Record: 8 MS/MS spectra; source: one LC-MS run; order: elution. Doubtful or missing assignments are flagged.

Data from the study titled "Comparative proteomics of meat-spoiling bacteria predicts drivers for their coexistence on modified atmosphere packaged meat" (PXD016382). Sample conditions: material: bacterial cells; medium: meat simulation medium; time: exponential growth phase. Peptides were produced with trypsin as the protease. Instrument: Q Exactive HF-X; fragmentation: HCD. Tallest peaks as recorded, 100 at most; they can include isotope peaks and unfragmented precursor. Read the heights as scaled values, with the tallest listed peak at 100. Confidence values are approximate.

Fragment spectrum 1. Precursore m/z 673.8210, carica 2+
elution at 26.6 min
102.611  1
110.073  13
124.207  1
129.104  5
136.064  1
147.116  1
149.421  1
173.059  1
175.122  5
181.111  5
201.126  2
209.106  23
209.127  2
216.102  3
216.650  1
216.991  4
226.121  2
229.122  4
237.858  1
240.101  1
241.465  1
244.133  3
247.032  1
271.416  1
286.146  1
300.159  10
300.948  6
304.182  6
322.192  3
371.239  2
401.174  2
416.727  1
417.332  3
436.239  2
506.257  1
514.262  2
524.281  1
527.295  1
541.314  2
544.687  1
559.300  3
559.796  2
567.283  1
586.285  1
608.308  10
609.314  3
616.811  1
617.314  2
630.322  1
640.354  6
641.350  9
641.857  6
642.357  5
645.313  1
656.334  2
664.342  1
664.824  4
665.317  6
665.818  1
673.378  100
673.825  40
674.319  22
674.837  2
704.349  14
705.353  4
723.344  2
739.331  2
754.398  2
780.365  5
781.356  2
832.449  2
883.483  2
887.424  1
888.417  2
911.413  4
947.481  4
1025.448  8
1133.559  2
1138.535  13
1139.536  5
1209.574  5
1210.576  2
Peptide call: HALNMGN[Deamidated]SGTSTR
Chance of being right: 0.99
Molecular formula: C52H87N19O21S; Intensity explained: 34%
Peak assignments: 673.825 p++, 209.106 b2, 110.073 imm H, 1138.535 y11, 608.308 y6, 1025.448 y10, 304.182 b3-H2O, 181.111 a2, 1139.536 y11 13C, 780.365 y8, 175.122 y1, 1209.574 y12, 609.314 y6 13C, 322.192 b3, 436.239 b4, 723.344 y7, 1210.576 y12 13C, 739.331 b7, 567.283 b5

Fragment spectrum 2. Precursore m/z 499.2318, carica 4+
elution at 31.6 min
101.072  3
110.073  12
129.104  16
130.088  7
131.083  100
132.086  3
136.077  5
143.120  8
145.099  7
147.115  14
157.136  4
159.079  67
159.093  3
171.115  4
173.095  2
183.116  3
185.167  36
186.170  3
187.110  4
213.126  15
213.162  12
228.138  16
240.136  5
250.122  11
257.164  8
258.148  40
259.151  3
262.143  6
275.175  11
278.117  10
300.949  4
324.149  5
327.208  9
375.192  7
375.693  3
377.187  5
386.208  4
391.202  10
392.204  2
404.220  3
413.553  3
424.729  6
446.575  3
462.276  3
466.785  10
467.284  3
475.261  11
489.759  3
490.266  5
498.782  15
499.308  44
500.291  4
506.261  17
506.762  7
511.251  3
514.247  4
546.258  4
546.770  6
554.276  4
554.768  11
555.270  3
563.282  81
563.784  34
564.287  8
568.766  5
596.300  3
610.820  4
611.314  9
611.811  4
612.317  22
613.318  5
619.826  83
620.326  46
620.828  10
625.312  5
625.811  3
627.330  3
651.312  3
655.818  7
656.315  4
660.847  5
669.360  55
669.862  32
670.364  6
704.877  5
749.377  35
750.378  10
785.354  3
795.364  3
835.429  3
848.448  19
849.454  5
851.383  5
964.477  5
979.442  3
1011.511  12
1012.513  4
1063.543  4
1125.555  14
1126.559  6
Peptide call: TAWHWHQNHPTGYDDK via the M+1 peak
Chance of being right: 0.30
Peak assignments: 129.104 y1-H2O, 147.115 y1, 110.073 imm H, 145.099 a2, 130.088 y1-NH3, 262.143 y2, 136.077 imm Y, 101.072 imm Q, 159.093 imm W, 795.364 y7, 173.095 b2

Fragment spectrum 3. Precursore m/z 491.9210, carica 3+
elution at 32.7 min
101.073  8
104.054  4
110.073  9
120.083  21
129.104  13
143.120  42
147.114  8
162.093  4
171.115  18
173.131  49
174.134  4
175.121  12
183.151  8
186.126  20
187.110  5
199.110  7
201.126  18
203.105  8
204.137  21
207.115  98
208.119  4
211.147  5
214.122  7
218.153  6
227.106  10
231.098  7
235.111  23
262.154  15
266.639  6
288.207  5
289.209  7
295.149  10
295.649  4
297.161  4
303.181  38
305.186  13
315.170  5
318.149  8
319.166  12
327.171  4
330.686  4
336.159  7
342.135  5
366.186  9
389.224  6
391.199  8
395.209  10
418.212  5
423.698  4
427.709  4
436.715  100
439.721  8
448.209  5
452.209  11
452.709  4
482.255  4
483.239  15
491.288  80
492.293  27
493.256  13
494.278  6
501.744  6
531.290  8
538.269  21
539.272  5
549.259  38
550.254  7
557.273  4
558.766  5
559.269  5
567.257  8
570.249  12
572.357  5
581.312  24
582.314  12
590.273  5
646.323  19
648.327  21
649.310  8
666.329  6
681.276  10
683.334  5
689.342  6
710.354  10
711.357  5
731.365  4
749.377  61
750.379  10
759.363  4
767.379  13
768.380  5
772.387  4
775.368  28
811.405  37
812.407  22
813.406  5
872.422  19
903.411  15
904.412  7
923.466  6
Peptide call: QNVAHGVTQFESR via the M+1 peak
Chance of being right: 0.90
Molecular formula: C62H97N21O21; Intensity explained: 12%
Peak assignments: 120.083 imm F, 538.269 y4, 262.154 y2, 767.379 y6, 175.121 y1, 395.209 b4-H2O, 295.149 b6-H2O++, 110.073 imm H, 391.199 y3, 101.073 a1, 689.342 b7-NH3, 666.329 y5, 266.639 b5-H2O++, 923.466 y8, 590.273 b6-NH3, 768.380 y6 13C, 539.272 y4 13C, 295.649 b6-H2O++ 13C

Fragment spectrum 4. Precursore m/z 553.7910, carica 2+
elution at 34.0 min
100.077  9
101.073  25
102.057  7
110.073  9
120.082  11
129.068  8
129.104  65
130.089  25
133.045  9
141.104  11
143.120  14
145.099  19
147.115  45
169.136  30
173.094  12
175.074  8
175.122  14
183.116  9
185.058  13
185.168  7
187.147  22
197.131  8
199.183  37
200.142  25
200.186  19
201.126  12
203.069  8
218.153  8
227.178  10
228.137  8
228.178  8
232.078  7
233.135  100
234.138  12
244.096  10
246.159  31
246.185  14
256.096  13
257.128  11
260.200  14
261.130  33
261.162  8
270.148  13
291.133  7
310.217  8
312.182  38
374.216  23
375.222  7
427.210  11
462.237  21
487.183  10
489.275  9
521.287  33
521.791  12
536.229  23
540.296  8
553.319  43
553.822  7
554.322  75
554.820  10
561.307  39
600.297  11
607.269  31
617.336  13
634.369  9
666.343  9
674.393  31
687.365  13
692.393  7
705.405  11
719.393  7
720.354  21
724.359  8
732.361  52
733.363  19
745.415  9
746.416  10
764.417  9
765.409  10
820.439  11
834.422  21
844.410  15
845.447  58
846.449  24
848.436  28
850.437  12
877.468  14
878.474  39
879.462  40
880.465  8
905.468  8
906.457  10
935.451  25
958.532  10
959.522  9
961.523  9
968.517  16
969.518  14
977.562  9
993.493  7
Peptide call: M[Oxidation]LIDQNEVK via the M+1 peak
Chance of being right: 0.99
Molecular formula: C46H80N12O17S; Intensity explained: 33%
Peak assignments: 233.135 a2, 129.104 y1-H2O, 845.447 y7, 732.361 y6, 147.115 y1, 261.130 b2, 521.287 p-CH4SO++, 101.073 imm Q, 130.089 y1-NH3, 846.449 y7 13C, 374.216 b3, 733.363 y6 13C, 246.185 y2, 617.336 y5, 234.138 a2 13C, 521.791 p-CH4SO++ 13C, 958.532 y8, 487.183 internal DQNE, 489.275 y4, 310.217 b3-CH4SO, 197.131 b2-CH4SO, 375.222 b3 13C, 102.057 imm E

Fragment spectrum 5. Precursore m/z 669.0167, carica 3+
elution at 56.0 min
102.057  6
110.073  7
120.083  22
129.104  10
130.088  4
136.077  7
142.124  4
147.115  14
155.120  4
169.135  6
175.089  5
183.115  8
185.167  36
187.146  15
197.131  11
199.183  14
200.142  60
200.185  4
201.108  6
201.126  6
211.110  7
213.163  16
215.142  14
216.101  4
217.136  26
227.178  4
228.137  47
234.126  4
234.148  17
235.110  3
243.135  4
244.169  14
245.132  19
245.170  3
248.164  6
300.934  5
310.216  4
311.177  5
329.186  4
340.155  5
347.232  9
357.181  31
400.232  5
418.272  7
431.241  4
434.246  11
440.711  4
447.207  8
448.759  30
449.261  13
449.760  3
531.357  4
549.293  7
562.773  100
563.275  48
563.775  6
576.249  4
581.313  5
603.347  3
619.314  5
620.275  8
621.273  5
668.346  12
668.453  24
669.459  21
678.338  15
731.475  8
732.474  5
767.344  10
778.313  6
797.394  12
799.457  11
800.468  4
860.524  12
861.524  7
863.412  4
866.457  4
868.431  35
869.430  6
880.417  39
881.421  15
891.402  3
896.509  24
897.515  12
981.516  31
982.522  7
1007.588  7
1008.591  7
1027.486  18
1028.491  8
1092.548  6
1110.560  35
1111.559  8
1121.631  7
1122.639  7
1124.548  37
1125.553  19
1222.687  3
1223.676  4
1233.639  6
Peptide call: FSEQQFIPMPPTGIHFK via the M+1 peak
Chance of being right: 0.95
Molecular formula: C95H138N22O24S; Intensity explained: 15%
Peak assignments: 448.759 y8++, 896.509 y8, 120.083 imm F, 147.115 y1, 449.261 y8++ 13C, 897.515 y8 13C, 799.457 y7, 129.104 y1-H2O, 767.344 b6, 620.275 b5, 110.073 imm H, 102.057 imm E, 400.232 y7++, 621.273 b5 13C, 800.468 y7 13C, 431.241 y3, 863.412 b7-NH3, 130.088 y1-NH3, 235.110 b2, 449.760 y8++ 13C2

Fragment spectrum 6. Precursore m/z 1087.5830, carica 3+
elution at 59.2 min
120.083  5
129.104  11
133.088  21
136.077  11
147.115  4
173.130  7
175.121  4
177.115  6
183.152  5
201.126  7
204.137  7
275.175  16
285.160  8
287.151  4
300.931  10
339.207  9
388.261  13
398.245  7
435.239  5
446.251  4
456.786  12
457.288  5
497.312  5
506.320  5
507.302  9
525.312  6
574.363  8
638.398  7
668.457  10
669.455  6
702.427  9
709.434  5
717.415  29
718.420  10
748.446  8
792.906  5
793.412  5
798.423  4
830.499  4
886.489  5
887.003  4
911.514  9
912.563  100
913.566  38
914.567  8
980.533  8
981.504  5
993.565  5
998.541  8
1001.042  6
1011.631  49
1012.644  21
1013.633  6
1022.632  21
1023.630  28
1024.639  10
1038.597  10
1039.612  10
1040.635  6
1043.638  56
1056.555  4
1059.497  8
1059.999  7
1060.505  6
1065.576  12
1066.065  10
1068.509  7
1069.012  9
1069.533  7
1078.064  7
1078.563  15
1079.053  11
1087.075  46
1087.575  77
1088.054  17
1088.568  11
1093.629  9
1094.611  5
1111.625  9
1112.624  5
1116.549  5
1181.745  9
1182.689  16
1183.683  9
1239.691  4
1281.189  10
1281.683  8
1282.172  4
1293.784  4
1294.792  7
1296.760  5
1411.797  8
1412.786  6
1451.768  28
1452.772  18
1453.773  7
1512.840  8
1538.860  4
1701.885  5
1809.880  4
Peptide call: IPSHLTVYSIAGTEDYTDDGIVPIQSVIAGK via the M+1 peak
Chance of being right: 0.99
Molecular formula: C146H231N35O49; Intensity explained: 45%
Peak assignments: 912.563 y9, 1011.631 y10, 913.566 y9 13C, 1451.768 b14-H2O, 1452.772 b14-H2O 13C, 275.175 y3, 388.261 y4, 456.786 y9++, 136.077 imm Y, 129.104 y1-H2O, 1069.012 b20++ 13C, 911.514 b8, 1093.629 b10-H2O, 1181.745 y12, 339.207 internal PIQ, 1111.625 b10, 702.427 y7, 574.363 y6, 1059.497 b20-H2O++, 1411.797 y14, 748.446 b7, 980.533 b9-H2O, 914.567 y9 13C2, 998.541 b9, 1512.840 y15, 1453.773 b14-H2O 13C2, 173.130 internal TV-CO, 201.126 internal TV, 1068.509 b20++, 638.398 internal PIQSVI, 1059.999 b20-H2O++ 13C, 204.137 y2, 1060.505 b20-H2O++ 13C2, 525.312 internal PIQSV, 792.906 b15++, 1296.760 y13, 1112.624 b10 13C, 506.320 y10++, 793.412 b15++ 13C, 457.288 y9++ 13C, 497.312 y10-H2O++, 435.239 b4, 183.152 a2, 1239.691 b12, 147.115 y1

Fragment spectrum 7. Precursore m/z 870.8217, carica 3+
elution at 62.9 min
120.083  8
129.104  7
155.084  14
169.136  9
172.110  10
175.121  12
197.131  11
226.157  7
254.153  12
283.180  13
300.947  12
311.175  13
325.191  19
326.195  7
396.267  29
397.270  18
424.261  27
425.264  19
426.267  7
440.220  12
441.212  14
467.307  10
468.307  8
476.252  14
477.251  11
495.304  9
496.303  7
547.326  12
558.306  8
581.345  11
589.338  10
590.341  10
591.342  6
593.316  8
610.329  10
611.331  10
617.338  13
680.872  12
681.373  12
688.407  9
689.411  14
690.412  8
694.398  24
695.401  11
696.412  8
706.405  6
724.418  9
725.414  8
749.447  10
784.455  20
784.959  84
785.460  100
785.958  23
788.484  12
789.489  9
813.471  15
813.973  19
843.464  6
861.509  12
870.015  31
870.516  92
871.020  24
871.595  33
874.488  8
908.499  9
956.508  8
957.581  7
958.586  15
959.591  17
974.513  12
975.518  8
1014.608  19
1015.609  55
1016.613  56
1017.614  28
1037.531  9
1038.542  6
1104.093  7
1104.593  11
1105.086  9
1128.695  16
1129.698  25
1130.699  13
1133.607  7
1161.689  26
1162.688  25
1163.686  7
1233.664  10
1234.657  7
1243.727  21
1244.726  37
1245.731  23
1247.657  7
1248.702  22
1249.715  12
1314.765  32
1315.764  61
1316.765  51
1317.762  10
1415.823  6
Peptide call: RAGFLDTLSTANLSPTTIITSTLSK via the M+2 peak
Chance of being right: 0.70
Peak assignments: 1161.689 y11, 1162.688 y11 13C, 680.872 b13++, 681.373 b13++ 13C, 581.345 y11++, 749.447 y7, 120.083 imm F, 874.488 b8, 558.306 b11-H2O++, 1133.607 b11, 129.104 y1-H2O, 1163.686 y11 13C2, 1247.657 b12

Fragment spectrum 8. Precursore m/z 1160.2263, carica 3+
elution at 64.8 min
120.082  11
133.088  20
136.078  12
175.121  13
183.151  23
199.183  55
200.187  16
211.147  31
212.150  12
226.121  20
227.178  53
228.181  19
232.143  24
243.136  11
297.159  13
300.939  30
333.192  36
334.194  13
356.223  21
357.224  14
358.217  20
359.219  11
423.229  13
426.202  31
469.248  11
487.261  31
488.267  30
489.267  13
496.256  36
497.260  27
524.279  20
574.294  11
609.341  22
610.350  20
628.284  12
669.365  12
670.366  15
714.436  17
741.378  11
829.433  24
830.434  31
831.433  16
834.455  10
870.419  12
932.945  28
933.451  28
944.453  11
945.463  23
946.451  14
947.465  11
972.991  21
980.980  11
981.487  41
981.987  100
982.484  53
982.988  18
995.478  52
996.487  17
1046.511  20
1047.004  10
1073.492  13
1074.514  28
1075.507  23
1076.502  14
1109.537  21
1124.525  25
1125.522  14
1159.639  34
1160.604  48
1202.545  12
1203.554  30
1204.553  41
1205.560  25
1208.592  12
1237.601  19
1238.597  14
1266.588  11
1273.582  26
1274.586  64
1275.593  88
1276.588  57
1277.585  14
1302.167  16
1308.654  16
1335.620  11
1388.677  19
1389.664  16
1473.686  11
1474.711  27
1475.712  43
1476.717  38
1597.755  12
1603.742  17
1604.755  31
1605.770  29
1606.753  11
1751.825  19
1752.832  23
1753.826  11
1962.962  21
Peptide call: QSGVSEFSTTEISM[Oxidation]LPQAEMALEGDDLATFEK via the M+1 peak
Chance of being right: 0.85
Molecular formula: C148H233N35O57S2; Intensity explained: 14%
Peak assignments: 995.478 y9, 981.487 y18-NH3++ 13C, 932.945 y17++, 933.451 y17++ 13C, 1124.525 y10, 524.279 y4, 1237.601 y11, 996.487 y9 13C, 1308.654 y12, 1125.522 y10 13C, 1238.597 a12, 423.229 y3, 120.082 imm F, 1335.620 b13-H2O, 980.980 y18-NH3++, 1266.588 b12